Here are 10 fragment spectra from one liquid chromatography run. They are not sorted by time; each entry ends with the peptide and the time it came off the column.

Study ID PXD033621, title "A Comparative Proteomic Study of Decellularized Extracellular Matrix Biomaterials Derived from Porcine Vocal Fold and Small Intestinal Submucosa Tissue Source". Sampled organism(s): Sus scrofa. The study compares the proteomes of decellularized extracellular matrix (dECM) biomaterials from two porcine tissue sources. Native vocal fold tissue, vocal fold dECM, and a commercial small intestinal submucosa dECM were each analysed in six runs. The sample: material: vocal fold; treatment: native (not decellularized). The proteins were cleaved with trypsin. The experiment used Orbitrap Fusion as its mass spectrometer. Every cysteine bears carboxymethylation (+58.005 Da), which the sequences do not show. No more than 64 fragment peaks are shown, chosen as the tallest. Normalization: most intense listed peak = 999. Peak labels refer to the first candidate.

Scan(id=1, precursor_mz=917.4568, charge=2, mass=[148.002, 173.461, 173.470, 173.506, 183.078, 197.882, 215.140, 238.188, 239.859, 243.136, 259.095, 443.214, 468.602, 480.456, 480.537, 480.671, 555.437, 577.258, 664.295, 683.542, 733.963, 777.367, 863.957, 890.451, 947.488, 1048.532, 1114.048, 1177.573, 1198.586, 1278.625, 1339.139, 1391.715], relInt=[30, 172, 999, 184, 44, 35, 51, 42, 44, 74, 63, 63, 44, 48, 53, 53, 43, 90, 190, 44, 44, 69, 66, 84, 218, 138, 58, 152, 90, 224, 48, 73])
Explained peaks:
577.26 → y5
664.30 → y6
777.37 → y7
890.45 → y8
947.49 → y9
1048.53 → y10
1177.57 → y11
1278.63 → y12
1391.72 → y13
443.21 → b4
183.08 → b2-H2O
Top hit: EALELTETGLLSGSEER
P(correct): 99%
RT: 85.0 min

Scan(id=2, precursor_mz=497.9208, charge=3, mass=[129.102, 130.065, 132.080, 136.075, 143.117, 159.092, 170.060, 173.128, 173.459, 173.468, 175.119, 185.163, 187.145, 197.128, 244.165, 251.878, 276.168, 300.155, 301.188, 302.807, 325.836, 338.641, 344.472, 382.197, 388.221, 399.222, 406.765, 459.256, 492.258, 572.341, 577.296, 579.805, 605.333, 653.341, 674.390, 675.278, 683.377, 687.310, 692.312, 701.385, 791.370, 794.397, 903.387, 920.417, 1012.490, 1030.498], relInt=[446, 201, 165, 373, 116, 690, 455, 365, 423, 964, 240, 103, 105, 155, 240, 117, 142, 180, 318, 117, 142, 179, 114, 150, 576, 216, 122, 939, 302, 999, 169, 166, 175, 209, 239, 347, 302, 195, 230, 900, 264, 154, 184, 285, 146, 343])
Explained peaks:
244.17 → y2
301.19 → y3
388.22 → y4
459.26 → y5
572.34 → y6
701.39 → y7
1030.50 → y10
579.81 → y11^2
653.34 → y12^2
692.31 → b5
791.37 → b6
920.42 → b7
129.10 → y1-H2O
683.38 → y7-H2O
1012.49 → y10-H2O
675.28 → b5-NH3
903.39 → b7-NH3
159.09 → imm(W)
Top hit: WFKDDVELASGPK
P(correct): 99%
RT: 56.6 min

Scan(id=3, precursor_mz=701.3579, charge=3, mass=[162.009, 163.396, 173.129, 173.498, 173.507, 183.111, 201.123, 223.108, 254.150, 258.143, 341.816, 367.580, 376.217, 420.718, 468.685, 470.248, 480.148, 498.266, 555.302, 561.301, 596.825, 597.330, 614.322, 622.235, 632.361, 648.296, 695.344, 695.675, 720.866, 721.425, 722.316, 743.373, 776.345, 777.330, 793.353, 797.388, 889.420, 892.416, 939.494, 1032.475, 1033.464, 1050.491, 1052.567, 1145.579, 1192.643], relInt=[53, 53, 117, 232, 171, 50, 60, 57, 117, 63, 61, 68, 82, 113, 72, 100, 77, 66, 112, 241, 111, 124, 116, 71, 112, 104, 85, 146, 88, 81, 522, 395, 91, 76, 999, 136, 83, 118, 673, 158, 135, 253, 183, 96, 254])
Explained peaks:
376.22 → y3
561.30 → y5
722.32 → y6
793.35 → y7
892.42 → y8
1050.49 → y10
614.32 → b5
743.37 → b6
420.72 → b7^2
939.49 → b8
470.25 → b8^2
1052.57 → b9
555.30 → b10^2
258.14 → y2-NH3
1032.48 → y10-H2O
1033.46 → y10-NH3
1145.58 → y11-H2O
1192.64 → b11-H2O
596.83 → b11-H2O^2
223.11 → a2
695.34 → precursor-H2O^3
695.68 → precursor-NH3^3
173.13 → internal TV-CO
183.11 → internal TV-H2O
201.12 → internal TV
597.33 → b11-H2O^2 isotope
Top hit: SYIHLEPVIGTVACGQTQK
P(correct): 99%
RT: 74.7 min

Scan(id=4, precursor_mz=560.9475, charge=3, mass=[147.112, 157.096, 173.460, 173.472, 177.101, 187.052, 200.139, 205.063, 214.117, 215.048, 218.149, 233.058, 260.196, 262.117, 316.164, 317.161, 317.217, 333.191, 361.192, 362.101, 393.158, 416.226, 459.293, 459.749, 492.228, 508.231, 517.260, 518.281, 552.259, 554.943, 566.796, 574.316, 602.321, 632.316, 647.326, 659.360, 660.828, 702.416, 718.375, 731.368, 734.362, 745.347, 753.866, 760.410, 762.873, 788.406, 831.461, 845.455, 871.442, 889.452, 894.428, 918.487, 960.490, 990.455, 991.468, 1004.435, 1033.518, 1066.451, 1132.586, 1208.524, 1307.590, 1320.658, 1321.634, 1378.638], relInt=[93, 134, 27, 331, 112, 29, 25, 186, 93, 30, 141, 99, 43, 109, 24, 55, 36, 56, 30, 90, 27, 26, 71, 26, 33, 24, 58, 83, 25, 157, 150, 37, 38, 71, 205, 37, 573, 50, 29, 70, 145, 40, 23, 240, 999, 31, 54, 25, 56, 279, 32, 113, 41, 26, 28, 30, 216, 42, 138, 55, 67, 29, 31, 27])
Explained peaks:
147.11 → y1
218.15 → y2
317.22 → y3
459.29 → y5
574.32 → y6
702.42 → y7
831.46 → y8
416.23 → y8^2
918.49 → y9
459.75 → y9^2
1033.52 → y10
517.26 → y10^2
1132.59 → y11
566.80 → y11^2
632.32 → y12^2
1320.66 → y13
660.83 → y13^2
734.36 → y14^2
762.87 → y15^2
157.10 → b2
214.12 → b3
361.19 → b4
200.14 → y2-H2O
753.87 → y15-H2O^2
745.35 → b8-H2O
333.19 → a4
554.94 → precursor-H2O^3
262.12 → internal GFG
393.16 → internal GFGM
Top hit: GVGFGMVDSEKDAAVAK
P(correct): 99%
Further peaks fit a co-eluting peptide: CAELEEELK/2 at m/z 561.26, with b2 233.06, y2 260.20, b3 362.10, y4 518.28, y5 647.33, y6 760.41, y7 889.45, y8 960.49
RT: 49.1 min

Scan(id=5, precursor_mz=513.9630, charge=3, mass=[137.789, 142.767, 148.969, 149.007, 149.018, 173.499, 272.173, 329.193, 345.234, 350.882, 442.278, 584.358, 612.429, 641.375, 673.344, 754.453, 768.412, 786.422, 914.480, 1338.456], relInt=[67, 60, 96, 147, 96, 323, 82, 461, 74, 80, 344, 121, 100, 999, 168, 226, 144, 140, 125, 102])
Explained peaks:
272.17 → y2
329.19 → y3
442.28 → y4
584.36 → y6
641.38 → y7
754.45 → y8
673.34 → b6
786.42 → b7
768.41 → b7-H2O
Top hit: LDTLTELLGAALGPR
P(correct): 99%
RT: 136.5 min

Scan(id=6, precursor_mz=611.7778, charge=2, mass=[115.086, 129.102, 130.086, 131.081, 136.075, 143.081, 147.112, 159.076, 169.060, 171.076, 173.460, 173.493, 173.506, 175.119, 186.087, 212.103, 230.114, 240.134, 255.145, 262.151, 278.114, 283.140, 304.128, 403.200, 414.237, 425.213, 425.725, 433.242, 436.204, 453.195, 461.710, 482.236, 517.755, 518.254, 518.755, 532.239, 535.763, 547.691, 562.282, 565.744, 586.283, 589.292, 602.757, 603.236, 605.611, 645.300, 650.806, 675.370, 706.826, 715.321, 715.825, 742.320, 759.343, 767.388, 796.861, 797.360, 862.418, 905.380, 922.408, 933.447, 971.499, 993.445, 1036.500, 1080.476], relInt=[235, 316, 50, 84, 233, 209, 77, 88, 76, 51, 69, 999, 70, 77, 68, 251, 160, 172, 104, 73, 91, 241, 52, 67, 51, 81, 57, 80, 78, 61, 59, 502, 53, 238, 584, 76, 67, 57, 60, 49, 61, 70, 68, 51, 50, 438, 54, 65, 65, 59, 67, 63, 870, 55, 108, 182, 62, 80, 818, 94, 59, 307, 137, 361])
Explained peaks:
175.12 → y1
262.15 → y2
425.21 → y3
482.24 → y4
645.30 → y5
759.34 → y6
922.41 → y7
461.71 → y7^2
993.45 → y8
1080.48 → y9
143.08 → b2
230.11 → b3
742.32 → y6-NH3
905.38 → y7-NH3
453.20 → y7-NH3^2
212.10 → b3-H2O
283.14 → b4-H2O
115.09 → a2
131.08 → internal AS-CO
159.08 → internal AS
278.11 → internal YN
136.08 → imm(Y)
Top hit: AASAYNYGYSR
P(correct): 99%
RT: 27.2 min

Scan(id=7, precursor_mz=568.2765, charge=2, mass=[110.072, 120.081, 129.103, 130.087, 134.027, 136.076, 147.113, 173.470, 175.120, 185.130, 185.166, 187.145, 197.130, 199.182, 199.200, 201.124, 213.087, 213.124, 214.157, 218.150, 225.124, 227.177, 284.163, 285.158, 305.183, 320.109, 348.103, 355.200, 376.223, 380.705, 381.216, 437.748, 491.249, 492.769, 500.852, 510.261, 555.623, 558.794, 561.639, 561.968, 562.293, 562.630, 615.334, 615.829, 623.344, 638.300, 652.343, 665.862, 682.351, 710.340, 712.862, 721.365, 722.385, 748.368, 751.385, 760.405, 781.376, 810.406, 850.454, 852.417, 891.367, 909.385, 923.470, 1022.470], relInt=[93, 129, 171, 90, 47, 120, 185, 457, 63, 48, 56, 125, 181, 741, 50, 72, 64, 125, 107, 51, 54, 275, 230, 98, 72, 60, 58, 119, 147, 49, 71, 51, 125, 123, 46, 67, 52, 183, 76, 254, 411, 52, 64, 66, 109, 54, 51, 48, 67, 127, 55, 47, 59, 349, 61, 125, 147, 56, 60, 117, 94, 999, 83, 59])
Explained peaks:
147.11 → y1
305.18 → y3
376.22 → y4
491.25 → y5
562.29 → y6
748.37 → y7
909.39 → y8
1022.47 → y9
227.18 → b2
129.10 → y1-H2O
130.09 → y1-NH3
891.37 → y8-H2O
199.18 → a2
320.11 → internal CW-CO
348.10 → internal CW
Top hit: LLCWADAGTK
P(correct): 99%
Further peaks fit a co-eluting peptide: QLETIDQLHLEYAK/3 at m/z 567.63, with y2 218.15, y3 381.22, y4 510.26, y5 623.34, y6 760.41
RT: 68.3 min

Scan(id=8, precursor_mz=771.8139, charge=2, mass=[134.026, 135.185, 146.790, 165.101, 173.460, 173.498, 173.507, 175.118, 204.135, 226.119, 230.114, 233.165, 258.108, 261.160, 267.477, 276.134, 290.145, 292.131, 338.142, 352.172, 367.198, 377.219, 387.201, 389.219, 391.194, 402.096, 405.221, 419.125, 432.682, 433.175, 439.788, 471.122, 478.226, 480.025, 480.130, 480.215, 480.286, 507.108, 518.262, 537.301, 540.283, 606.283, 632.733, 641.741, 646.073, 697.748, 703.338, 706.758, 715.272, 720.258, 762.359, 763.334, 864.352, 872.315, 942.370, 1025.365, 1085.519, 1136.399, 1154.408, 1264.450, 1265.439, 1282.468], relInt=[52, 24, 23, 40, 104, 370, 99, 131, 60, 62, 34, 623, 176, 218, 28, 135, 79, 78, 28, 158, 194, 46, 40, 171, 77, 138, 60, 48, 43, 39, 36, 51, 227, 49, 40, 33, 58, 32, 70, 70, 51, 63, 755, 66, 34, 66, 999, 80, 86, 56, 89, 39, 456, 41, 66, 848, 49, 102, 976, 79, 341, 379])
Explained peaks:
175.12 → y1
290.15 → y2
391.19 → y3
478.23 → y4
606.28 → y5
703.34 → y6
352.17 → y6^2
864.35 → y7
432.68 → y7^2
1025.37 → y8
1154.41 → y9
1282.47 → y10
641.74 → y10^2
715.27 → y11^2
261.16 → b2
389.22 → b3
518.26 → b4
1136.40 → y9-H2O
1264.45 → y10-H2O
1265.44 → y10-NH3
632.73 → y10-H2O^2
706.76 → y11-NH3^2
233.17 → a2
226.12 → internal PQ
230.11 → internal QE-CO
258.11 → internal QE
276.13 → internal FQ
419.13 → internal QEC
Top hit: LFQECCPQSTDR
P(correct): 99%
RT: 42.3 min

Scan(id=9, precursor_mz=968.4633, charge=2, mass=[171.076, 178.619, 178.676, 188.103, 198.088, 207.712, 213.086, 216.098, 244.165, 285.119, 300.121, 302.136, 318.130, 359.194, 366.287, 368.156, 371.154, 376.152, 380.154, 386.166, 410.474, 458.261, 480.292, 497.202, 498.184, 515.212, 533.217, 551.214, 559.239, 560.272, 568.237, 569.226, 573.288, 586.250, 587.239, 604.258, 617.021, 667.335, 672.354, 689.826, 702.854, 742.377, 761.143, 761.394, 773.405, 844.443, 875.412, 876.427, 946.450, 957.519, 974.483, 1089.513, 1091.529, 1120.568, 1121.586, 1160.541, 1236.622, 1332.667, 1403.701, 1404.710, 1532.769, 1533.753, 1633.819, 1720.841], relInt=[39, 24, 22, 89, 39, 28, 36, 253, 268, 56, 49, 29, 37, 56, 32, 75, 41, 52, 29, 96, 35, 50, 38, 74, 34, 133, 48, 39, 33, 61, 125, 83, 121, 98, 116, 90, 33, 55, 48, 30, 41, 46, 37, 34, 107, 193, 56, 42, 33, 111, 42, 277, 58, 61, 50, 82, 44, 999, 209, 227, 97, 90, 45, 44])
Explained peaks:
244.17 → y2
359.19 → y3
458.26 → y4
573.29 → y5
672.35 → y6
773.41 → y7
844.44 → y8
957.52 → y9
1332.67 → y12
1403.70 → y13
1532.77 → y14
1633.82 → y15
1720.84 → y16
216.10 → b2
533.22 → b5
604.26 → b6
198.09 → b2-H2O
285.12 → b3-H2O
386.17 → b4-H2O
515.21 → b5-H2O
586.25 → b6-H2O
587.24 → b6-NH3
188.10 → a2
213.09 → internal PD
300.12 → internal STE-H2O
302.14 → internal TEA
318.13 → internal STE
376.15 → internal PDY
560.27 → internal PDYLA
1404.71 → y13 isotope
Top hit: NTSTEAPDYLATVDVDPK
P(correct): 99%
RT: 72.5 min

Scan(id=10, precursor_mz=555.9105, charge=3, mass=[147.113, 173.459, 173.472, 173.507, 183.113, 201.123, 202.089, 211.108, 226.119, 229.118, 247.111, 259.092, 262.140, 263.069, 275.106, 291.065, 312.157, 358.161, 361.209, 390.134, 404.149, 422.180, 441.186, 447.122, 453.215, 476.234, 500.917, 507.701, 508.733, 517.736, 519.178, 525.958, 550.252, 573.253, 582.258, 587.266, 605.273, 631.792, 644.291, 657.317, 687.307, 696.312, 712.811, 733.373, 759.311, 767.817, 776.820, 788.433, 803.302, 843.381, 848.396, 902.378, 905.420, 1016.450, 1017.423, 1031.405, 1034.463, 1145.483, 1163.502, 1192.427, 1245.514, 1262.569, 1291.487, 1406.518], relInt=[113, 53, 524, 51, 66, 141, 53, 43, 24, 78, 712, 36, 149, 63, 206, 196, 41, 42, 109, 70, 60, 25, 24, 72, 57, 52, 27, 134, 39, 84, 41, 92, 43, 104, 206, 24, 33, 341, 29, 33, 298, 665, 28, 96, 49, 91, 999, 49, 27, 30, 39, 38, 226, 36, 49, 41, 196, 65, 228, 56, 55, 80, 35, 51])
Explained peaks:
147.11 → y1
262.14 → y2
361.21 → y3
476.23 → y4
605.27 → y5
733.37 → y6
848.40 → y7
905.42 → y8
453.22 → y8^2
1034.46 → y9
517.74 → y9^2
1163.50 → y10
582.26 → y10^2
1262.57 → y11
631.79 → y11^2
696.31 → y12^2
776.82 → y13^2
275.11 → b2
404.15 → b3
587.27 → y5-H2O
1016.45 → y9-H2O
508.73 → y9-H2O^2
573.25 → y10-H2O^2
687.31 → y12-H2O^2
767.82 → y13-H2O^2
247.11 → a2
201.12 → internal EV-CO
211.11 → internal EV-H2O
229.12 → internal EV
259.09 → internal EE
263.07 → internal CE-CO
291.07 → internal CE
358.16 → internal EVE
390.13 → internal CEV
519.18 → internal CEVE
Top hit: LCEVEEGDKEDVDK
P(correct): 99%
RT: 22.0 min